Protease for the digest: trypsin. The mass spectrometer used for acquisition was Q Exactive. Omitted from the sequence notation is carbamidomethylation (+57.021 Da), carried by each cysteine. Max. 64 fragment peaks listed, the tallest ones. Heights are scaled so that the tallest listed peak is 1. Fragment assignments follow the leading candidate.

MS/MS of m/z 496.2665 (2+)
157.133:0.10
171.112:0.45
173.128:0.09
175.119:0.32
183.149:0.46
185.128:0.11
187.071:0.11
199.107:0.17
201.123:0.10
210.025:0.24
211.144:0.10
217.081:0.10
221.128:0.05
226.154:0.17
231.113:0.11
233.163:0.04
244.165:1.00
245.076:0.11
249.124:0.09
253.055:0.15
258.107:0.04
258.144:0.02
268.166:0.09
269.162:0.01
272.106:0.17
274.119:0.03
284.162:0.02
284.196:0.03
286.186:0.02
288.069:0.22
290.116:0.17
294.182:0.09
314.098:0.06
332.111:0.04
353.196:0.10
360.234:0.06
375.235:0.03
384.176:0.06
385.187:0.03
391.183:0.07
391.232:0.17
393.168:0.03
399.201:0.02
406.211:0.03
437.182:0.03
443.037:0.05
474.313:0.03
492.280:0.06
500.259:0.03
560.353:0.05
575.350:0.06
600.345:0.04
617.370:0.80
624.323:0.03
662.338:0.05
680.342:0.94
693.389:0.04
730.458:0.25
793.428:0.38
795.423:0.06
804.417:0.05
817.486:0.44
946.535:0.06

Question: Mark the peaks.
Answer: y2+ = 244.165, y6+ = 680.342, a2+ = 171.112, y7+ = 793.428, internal GMT = 290.116, y2-H2O+ = 226.154, internal GMT-H2O = 272.106, b2+ = 199.107, y3+ = 391.232, internal PIG = 268.166, b3-H2O+ = 294.182, y4+ = 492.280, y6-H2O+ = 662.338, internal GMTF = 437.182, a3+ = 284.196

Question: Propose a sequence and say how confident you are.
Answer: TPIGMTFPK
Estimated confidence: 99%